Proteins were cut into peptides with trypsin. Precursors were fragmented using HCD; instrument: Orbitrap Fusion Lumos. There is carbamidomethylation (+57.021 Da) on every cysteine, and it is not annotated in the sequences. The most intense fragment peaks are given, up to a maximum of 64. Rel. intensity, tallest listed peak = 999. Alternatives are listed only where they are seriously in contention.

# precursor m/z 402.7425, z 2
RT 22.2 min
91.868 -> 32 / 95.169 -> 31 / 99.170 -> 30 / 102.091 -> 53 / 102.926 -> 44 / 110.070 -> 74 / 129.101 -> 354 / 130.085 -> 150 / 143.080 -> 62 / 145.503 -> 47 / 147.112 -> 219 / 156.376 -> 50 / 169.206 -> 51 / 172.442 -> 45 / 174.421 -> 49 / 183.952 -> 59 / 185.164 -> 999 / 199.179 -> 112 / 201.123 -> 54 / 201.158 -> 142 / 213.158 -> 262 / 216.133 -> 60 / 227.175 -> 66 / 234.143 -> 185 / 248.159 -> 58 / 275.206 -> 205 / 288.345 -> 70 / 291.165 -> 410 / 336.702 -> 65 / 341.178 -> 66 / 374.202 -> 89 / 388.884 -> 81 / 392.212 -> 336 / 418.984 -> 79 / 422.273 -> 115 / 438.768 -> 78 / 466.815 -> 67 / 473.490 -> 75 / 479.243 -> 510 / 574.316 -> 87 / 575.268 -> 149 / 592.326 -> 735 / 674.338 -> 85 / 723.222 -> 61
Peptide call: VIISTGSK
Reliability: high, 99%
Calculated mass: 803.4753 Da | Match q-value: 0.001 | Observed mass: 803.470 Da | Stretches of unproven order: V1-I2
Annotation: y1-H2O at 129.101, y1-NH3 at 130.085, y1 at 147.112, a2 at 185.164, int(II-CO) at 199.179, int(IS) at 201.123, b2 at 213.158, y2-H2O at 216.133, int(II) at 227.175, y2 at 234.143, y3 at 291.165, y4-H2O at 374.202, y4 at 392.212, y5 at 479.243, y6-H2O at 574.316, y6 at 592.326